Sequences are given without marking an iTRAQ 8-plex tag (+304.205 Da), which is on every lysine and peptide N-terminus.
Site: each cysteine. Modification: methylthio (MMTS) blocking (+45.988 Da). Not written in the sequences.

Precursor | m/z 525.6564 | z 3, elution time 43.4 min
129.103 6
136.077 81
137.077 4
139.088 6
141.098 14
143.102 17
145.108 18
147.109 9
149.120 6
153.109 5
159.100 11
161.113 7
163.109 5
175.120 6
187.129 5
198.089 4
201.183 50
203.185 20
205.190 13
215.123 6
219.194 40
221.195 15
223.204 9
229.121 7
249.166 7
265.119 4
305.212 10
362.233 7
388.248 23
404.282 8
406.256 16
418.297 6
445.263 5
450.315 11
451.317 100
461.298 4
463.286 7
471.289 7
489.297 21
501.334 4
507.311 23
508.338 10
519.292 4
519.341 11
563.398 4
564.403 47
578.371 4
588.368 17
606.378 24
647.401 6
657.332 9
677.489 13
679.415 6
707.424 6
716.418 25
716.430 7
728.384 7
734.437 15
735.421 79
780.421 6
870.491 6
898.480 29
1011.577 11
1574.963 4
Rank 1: TTVEYLIK 99%
Mods: only the fixed ones; Theoretical neutral mass: 1573.9541 Da; Precursor error: -4.2 ppm; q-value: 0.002; From protein: Acetyl-CoA carboxylase 1 (ACACA, Q13085); Protein's organism: Homo sapiens; Measured neutral mass: 1573.947 Da; Order taken from the database: none
Ions assigned:
129.103 6 none
136.077 81 imm. Y
137.077 4 none
139.088 6 none
141.098 14 none
143.102 17 none
145.108 18 none
147.109 9 none
149.120 6 none
153.109 5 none
159.100 11 none
161.113 7 none
163.109 5 none
175.120 6 none
187.129 5 none
198.089 4 none
201.183 50 none
203.185 20 none
205.190 13 none
215.123 6 none
219.194 40 none
221.195 15 none
223.204 9 none
229.121 7 internal-VE
249.166 7 none
265.119 4 none
305.212 10 whole tag
362.233 7 none
388.248 23 none
404.282 8 none
406.256 16 b1
418.297 6 none
445.263 5 none
450.315 11 none
451.317 100 y1
461.298 4 none
463.286 7 none
471.289 7 none
489.297 21 b2-H2O
501.334 4 none
507.311 23 b2
508.338 10 none
519.292 4 none
519.341 11 none
563.398 4 none
564.403 47 y2
578.371 4 none
588.368 17 b3-H2O
606.378 24 b3
647.401 6 none
657.332 9 none
677.489 13 y3
679.415 6 none
707.424 6 a4
716.418 25 none
716.430 7 none
728.384 7 none
734.437 15 none
735.421 79 b4
780.421 6 none
870.491 6 a5
898.480 29 b5
1011.577 11 b6
1574.963 4 prec

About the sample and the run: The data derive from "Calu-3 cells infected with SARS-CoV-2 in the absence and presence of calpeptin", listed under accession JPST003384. The sample under study is from Homo sapiens. Experimental condition: strain: Calu-3; material: cells. Proteolytic enzyme: trypsin. For these measurements the instrument was TripleTOF 5600.